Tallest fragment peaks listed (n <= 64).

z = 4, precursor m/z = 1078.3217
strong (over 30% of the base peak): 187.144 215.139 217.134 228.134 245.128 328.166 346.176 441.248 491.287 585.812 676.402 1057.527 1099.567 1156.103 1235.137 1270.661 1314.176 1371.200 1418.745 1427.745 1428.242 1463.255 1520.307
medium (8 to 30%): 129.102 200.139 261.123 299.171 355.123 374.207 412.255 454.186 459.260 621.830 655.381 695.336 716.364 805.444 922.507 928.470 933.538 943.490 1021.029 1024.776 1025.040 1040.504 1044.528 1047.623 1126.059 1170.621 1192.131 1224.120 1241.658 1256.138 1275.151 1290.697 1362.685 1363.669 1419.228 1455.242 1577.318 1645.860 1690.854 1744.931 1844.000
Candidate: LTPFTIQENLNLALNSASAIGC[Carbamidomethyl]HVVNIGAEDLKEGKPYLV with an M+1 precursor 0.85
Mods: carbamidomethylation on C22 | Molecular formula: C192H310N50O60S | Calculated mass: 4308.2464 Da | Intensity explained: 70% | From protein: Plastin-2 (LCP1, P13796)
Explained peaks: [(1428.24, "y27^2+ M+1"), (346.18, "int TPF"), (1463.26, "y28^2+"), (1371.20, "y26^2+"), (491.29, "y4"), (328.17, "int TPF-18"), (1099.57, "y20^2+"), (1418.75, "y13"), (1235.14, "y23^2+"), (245.13, "int PF"), (217.13, "int PF-28"), (228.13, "int NL"), (1314.18, "y25^2+"), (1427.75, "y27^2+"), (1270.66, "y24^2+"), (441.25, "b4-18"), (215.14, "b2"), (1156.10, "y21^2+"), (676.40, "y6"), (187.14, "a2"), (655.38, "b6-18"), (454.19, "int GC[Carbamidomethyl]HV"), (933.54, "y8"), (200.14, "int NL-28"), (374.21, "int PYL"), (1044.53, "b9"), (459.26, "b4"), (1419.23, "y27-17^2+"), (261.12, "int PY"), (716.36, "int PFTIQE"), (1362.69, "y26-17^2+"), (412.26, "int LNLA"), (299.17, "int NLA"), (1744.93, "y16"), (805.44, "y7"), (1290.70, "y11"), (922.51, "y17^2+"), (1844.00, "y17"), (1645.86, "y15")]

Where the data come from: The sample material stems from Homo sapiens. Fragmentation method: HCD.